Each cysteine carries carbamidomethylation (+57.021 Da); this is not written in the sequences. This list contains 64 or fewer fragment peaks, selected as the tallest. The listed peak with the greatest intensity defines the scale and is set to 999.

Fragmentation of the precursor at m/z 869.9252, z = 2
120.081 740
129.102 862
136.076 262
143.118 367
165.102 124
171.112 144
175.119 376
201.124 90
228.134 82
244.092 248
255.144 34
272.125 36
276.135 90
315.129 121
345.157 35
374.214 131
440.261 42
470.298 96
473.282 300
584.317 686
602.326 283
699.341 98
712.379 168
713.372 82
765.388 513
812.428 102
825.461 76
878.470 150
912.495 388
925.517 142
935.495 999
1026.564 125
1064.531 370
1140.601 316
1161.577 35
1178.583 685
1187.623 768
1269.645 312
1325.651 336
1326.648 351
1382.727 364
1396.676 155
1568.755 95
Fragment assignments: 175.12 is y1, 374.21 is y3, 473.28 is y4, 602.33 is y5, 765.39 is y6, 878.47 is y7, 935.50 is y8, 1064.53 is y9, 1178.58 is y10, 1325.65 is y11, 1396.68 is y12, 171.11 is b2, 228.13 is b3, 584.32 is y5-H2O, 143.12 is a2, 244.09 is internal NE, 272.13 is internal VGD, 120.08 is immonium F, 136.08 is immonium Y, 1326.65 is y11 iso1
Candidate peptides:
* AVGDAFNEGLYEVQAR [almost certain, 99%]
Chemical formula: C76H115N21O26
Monoisotopic mass: 1737.8322 Da
Mass error: +2.1 ppm
Intensity explained: 61%
Cleavages seen: 13 of 15
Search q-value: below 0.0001
Neutral mass: 1737.836 Da
Residues whose order the peaks leave open: A1-V2, Q14-A15

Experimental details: The sample was prepared from Arabidopsis thaliana. Experimental condition: strain: Col-0; material: roots; treatment: naphthyl acetic acid; dose: 5 µM; time: 3 days after treatment (17 days growth); medium: 0.3x Murashige and Skoog, 1% sucrose, liquid; extract: anti-GFP co-immunoprecipitation of crosslinked microsomes. The protein sample was treated with trypsin for digestion. Instrument: Q Exactive.